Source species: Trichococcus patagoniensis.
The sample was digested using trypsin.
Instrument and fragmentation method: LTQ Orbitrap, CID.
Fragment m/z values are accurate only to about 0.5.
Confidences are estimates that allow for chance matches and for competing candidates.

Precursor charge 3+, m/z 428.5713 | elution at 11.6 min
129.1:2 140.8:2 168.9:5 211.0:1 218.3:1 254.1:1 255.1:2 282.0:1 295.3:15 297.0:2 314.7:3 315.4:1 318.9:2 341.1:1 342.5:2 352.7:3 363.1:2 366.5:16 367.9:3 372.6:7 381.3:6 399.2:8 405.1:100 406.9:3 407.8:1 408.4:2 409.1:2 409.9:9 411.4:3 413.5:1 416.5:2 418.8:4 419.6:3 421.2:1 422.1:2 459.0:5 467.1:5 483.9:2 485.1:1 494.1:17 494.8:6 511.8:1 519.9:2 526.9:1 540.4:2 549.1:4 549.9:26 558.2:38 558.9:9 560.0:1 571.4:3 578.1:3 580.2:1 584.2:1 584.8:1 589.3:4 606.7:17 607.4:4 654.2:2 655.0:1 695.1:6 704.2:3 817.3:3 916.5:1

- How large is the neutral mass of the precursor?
  1282.692 Da, which is the difference m/z − 1.00728 multiplied by 3.

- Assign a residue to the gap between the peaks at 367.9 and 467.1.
  The interval measures 99.2 and matches valine (V), residue mass 99.1.

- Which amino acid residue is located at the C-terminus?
  K = lysine.

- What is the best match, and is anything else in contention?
  * APQAVIDGEKQK, probability 0.99

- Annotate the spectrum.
  589.3 (y5) | 295.3 (y5++) | 704.2 (y6 +D) | 352.7 (y6++) | 817.3 (y7 +I) | 494.1 (y9++ +AV) | 558.2 (y10++ +Q) | 606.7 (y11++ +P) | 405.1 (y11+++) | 168.9 (b2 +AP) | 367.9 (b4 +QA) | 467.1 (b5 +V) | 695.1 (b7 +ID) | 549.9 (y10-NH3++) | 366.5 (y10-H2O+++)

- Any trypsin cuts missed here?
  n = 1; after K10.

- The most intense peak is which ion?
  m/z 405.1 = y11+++; the last 11 residues (PQAVIDGEKQK), charge 3+.

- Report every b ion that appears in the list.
  b2, b4, b5 and b7.